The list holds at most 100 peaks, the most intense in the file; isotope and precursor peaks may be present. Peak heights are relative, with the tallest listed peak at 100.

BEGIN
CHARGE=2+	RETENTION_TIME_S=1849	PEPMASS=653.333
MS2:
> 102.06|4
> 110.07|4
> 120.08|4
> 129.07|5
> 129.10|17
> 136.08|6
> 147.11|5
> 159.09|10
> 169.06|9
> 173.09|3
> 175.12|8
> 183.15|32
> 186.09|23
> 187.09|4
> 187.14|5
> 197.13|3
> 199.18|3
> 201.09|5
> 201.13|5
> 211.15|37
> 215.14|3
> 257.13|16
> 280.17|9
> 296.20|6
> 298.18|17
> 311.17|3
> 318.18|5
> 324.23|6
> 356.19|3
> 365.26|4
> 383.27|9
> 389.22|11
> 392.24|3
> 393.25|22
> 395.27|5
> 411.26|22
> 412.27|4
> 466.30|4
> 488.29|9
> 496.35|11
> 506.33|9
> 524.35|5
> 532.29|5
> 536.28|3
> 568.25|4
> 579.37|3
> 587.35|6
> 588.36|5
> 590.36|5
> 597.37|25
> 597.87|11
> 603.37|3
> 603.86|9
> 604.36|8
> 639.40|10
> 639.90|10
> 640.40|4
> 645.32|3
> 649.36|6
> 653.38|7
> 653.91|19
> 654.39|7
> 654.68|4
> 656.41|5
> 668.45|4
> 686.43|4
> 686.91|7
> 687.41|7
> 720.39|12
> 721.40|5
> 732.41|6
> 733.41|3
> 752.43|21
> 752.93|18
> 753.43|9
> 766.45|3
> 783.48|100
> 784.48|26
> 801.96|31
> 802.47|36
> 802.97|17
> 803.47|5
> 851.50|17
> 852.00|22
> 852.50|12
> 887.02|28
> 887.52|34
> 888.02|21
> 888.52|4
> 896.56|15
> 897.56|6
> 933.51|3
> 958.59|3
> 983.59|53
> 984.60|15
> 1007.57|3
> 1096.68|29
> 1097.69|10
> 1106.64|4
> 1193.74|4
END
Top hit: EGWNVALEM[Oxidation]LK
Match probability: 90%
Mods: oxidation on M9; Formula: C58H92N14O18S; Calculated monoisotopic mass: 1304.6435 Da; Share of listed intensity explained: 7%; Cleavages seen: 5 of 10; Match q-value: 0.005; From protein: ABC transporter (DEACI_2836, A0A8S0VXQ4); Protein's organism: Acididesulfobacillus acetoxydans; Neutral mass: 1304.651 Da
Fragment ions:
y1 147.11
y4 536.28
y5 649.36
y6 720.39
y8 933.51
y1-H2O 129.10
b2-H2O 169.06
b5-H2O 568.25
a1 102.06
imm(W) 159.09
y6 M+1 721.40
Probably mixed in: LPLSLPVVVAGNK (2+), giving b2 211.15, b3 324.23, y4 389.22, b4 411.26, b5 524.35, y6 587.35, y8 783.48, y9 896.56, y10 983.59, y11 1096.68, y12 1193.74

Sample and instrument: This sample is of Acididesulfobacillus acetoxydans origin. Sample conditions: strain: DSM 29876; material: cells; medium: anoxic basal medium with glycerol and yeast extract; time: mid-exponential phase; treatment: nitrate as electron acceptor (20 mM nitrate). Cleaved with trypsin. The mass spectrometer used was Orbitrap Exploris 480, with HCD as the fragmentation method.